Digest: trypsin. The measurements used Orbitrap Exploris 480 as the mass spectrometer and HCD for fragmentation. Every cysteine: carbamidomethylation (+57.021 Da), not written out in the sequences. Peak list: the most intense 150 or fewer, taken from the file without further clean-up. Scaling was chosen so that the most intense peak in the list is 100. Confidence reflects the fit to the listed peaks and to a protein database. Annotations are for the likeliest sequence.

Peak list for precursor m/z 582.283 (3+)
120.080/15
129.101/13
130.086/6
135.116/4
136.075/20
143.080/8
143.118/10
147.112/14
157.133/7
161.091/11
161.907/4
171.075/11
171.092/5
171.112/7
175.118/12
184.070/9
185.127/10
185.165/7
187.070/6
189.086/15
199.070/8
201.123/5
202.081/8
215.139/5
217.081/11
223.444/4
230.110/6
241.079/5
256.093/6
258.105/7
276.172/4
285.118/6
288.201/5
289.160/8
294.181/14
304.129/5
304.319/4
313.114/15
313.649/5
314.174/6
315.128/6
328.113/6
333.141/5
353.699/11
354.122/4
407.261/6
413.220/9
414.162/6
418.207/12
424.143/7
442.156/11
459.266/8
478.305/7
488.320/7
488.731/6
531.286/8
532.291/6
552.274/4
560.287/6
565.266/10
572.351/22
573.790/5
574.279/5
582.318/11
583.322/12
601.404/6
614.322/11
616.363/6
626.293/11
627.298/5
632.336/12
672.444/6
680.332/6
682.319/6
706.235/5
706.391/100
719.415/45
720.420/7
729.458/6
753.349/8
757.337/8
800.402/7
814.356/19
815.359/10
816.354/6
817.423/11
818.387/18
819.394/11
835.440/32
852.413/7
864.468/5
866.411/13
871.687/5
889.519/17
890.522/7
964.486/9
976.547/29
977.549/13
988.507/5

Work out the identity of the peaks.
175.118 [y1 +R], 289.160 [y3 +GG], 418.207 [y4 +E], 531.286 [y5 +L], 632.336 [y6 +T], 818.387 [y8 +GE], 988.507 [y10 +GI], 560.287 [y11++ +M], 626.293 [b5], 313.649 [b5++], 757.337 [b6 +M], 814.356 [b7 +G], 614.322 [y6-H2O], 800.402 [y8-H2O], 627.298 [b5 13C], 815.359 [b7 13C], 816.354 [b7 13C2], 819.394 [y8 13C]

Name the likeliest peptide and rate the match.
1) HLIM(+15.99)DMGIGETLEGGR, high